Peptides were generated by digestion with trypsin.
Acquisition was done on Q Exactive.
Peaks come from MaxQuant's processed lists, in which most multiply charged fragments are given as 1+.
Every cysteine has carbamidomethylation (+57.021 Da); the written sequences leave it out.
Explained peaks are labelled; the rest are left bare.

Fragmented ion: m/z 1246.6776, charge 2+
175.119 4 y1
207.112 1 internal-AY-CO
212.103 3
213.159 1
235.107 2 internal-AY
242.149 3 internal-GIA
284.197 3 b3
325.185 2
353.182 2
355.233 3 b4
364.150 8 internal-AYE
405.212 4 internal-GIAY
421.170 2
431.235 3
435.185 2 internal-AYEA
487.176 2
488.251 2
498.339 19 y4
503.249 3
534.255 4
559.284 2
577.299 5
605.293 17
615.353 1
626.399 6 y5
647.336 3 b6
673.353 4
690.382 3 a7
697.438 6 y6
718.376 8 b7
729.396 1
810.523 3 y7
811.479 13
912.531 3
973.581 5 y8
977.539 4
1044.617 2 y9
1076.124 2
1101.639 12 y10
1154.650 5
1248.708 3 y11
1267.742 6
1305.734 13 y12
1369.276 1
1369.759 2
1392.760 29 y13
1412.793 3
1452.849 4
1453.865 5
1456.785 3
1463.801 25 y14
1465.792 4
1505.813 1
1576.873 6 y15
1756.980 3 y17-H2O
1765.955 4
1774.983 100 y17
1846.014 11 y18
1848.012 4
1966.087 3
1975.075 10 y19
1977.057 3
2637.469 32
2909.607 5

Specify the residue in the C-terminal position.
That is arginine (R).

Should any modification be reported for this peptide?
Nope.

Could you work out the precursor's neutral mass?
2491.341 Da, obtained as 2 × (m/z − 1.00728).

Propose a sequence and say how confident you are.
IGIAYEAPTLASGFGAYLAQPLLR
Chance of being right: 99%

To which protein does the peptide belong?
Proteasome subunit beta (NEMVEDRAFT_v1g167347, A7S7D6), residues 171 to 194.

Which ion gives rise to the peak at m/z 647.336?
Assignment for m/z 647.336: b6, i.e. the first 6 residues (IGIAYE), charge 1+.